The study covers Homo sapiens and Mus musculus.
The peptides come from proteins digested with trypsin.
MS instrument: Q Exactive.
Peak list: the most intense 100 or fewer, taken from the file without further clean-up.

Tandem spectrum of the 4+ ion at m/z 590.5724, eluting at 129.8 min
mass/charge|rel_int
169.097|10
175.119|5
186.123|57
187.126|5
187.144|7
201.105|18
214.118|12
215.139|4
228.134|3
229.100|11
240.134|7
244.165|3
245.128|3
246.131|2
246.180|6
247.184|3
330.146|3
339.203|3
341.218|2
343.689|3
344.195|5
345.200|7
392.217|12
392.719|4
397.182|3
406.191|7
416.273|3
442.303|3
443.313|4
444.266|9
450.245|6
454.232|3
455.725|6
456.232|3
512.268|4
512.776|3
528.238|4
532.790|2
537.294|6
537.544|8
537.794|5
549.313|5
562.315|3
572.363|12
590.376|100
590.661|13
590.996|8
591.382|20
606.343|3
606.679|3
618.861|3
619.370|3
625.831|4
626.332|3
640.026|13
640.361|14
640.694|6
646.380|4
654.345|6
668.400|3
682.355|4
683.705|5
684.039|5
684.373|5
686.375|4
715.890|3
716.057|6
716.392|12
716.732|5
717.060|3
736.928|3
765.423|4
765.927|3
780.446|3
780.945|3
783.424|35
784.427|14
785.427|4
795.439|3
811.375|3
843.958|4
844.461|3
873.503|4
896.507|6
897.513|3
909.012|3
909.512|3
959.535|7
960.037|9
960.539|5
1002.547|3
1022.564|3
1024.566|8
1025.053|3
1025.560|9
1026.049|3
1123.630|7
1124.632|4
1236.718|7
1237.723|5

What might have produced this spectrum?
NVPMTGSISHVLVQLPHVFQR [99%]

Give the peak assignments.
175.12	y1
450.25	y3
549.31	y4
686.38	y5
343.69	y5++
783.42	y6
392.22	y6++
896.51	y7
1024.57	y8
1123.63	y9
1236.72	y10
618.86	y10++
668.40	y11++
736.93	y12++
780.45	y13++
909.01	y16++
606.34	y16+++
959.54	y17++
640.03	y17+++
1025.05	y18++
683.71	y18+++
716.06	y19+++
537.29	y19++++
214.12	b2
186.12	a2
201.11	int. PM-CO
228.13	int. VQ
229.10	int. PM
330.15	int. PMT
339.20	int. QLP
341.22	int. LVQ
187.13	a2 13C
392.72	y6++ 13C
537.54	y19++++ 13C
537.79	y19++++ 13C2
606.68	y16+++ 13C
640.36	y17+++ 13C
640.69	y17+++ 13C2
684.04	y18+++ 13C
684.37	y18+++ 13C2
716.39	y19+++ 13C
716.73	y19+++ 13C2
717.06	y19+++ 13C3
780.95	y13++ 13C
784.43	y6 13C
785.43	y6 13C2
897.51	y7 13C
909.51	y16++ 13C
960.04	y17++ 13C
960.54	y17++ 13C2
1124.63	y9 13C
1237.72	y10 13C